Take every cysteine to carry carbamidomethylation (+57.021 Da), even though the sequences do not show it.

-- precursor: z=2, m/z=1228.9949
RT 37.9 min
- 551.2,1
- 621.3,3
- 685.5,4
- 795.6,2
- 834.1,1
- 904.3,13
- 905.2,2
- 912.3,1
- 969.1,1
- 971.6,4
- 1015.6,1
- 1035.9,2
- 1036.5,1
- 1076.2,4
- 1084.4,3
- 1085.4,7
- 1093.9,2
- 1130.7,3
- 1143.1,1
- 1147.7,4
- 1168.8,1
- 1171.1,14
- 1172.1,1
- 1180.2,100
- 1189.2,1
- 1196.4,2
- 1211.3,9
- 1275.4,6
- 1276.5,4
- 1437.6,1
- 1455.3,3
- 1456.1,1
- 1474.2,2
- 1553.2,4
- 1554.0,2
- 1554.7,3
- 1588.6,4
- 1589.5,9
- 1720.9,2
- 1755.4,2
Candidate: (ac)-MDNLGES(ph)PTDKGGEPGESEETR
Posterior probability: 85%
Close rivals: (ac)-MDNLGESPT(ph)DKGGEPGESEETR (confidence 5%)
Share of listed intensity explained: 62% | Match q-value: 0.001 | From protein: Transcription initiation factor TFIID subunit 11 (Taf11, Q99JX1) | Measured neutral mass: 2455.975 Da
What each peak is, taking the likeliest candidate: y5 at 621.3, y8 at 904.3, y8 isotope at 905.2, y18²⁺ at 971.6, y20-H3PO4²⁺ at 1035.9, b10-H3PO4 at 1084.4, parent-H3PO4²⁺ at 1180.2, y12 at 1275.4, y12 isotope at 1276.5, b14-H3PO4 at 1455.3, b14-H3PO4 isotope at 1456.1, y15 at 1588.6

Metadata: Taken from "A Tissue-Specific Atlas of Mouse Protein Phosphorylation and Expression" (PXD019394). The sample comes from Mus musculus. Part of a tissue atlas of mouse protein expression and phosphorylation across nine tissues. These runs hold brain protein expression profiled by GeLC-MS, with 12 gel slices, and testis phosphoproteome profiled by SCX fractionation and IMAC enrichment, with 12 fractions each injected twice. Sample details: run type: fraction series; material: testis; extract: phosphopeptides, SCX-IMAC enrichment; fraction: 3. The proteins underwent trypsin digestion. The mass spectrometer used was LTQ Orbitrap, with CID as the fragmentation method. The fragment scans are low resolution (about ±0.5 m/z).